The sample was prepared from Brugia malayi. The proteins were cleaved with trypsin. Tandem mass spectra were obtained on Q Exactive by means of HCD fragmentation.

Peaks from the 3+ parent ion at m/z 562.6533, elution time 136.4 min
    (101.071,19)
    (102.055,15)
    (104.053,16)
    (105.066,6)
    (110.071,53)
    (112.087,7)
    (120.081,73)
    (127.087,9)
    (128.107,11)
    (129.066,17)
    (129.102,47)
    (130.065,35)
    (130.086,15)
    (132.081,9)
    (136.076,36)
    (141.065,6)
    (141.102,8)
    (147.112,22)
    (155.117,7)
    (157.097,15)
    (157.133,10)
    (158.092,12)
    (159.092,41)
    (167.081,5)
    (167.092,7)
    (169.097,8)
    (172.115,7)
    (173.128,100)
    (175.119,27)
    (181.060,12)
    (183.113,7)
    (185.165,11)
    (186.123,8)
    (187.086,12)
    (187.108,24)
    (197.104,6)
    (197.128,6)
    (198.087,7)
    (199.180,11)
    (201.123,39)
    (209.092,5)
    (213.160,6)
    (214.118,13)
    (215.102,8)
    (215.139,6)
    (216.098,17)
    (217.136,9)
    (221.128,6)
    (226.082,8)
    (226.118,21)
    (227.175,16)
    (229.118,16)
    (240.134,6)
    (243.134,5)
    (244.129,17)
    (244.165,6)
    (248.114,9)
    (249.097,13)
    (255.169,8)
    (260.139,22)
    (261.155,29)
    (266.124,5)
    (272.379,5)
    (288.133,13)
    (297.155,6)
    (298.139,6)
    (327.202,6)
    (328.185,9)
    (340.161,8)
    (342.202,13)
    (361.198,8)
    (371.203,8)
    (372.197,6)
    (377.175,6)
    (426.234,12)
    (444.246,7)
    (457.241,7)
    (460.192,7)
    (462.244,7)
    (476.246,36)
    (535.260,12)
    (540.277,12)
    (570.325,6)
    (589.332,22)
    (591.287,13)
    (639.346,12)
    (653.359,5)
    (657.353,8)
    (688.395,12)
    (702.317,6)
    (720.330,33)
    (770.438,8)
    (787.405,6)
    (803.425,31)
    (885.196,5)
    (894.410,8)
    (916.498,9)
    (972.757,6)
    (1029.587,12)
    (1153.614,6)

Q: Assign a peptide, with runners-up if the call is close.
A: SLSGVGGVLIDVLSQNK (0.99)

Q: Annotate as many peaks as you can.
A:
a2+: 173.128
y1-H2O+: 129.102
b2+: 201.123
y4+: 476.246
y7+: 803.425
y2+: 261.155
y1+: 147.112
y5+: 589.332
immonium Q: 101.071
y2-NH3+: 244.129
y1-NH3+: 130.086
internal LID: 342.202
internal GVG: 214.118
b7-H2O+: 540.277
y6+: 688.395
b8-H2O+: 639.346
b5-H2O+: 426.234
y9+: 1029.587
y8+: 916.498
internal IDV: 328.185
y3-H2O+: 371.203
b8+: 657.353
b9+: 770.438
b5+: 444.246
b2-H2O+: 183.113
internal GGVL: 327.202

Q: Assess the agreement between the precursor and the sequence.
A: Since the calculated m/z is 562.6526, the error works out to +1.3 ppm.

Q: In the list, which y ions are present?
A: y1, y2, y4, y5, y6, y7, y8 and y9.

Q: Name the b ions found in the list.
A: b2, b5, b8 and b9.

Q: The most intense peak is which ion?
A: At m/z 173.128 the ion is a2+, which denotes the first 2 residues (SL), charge 1+, minus CO.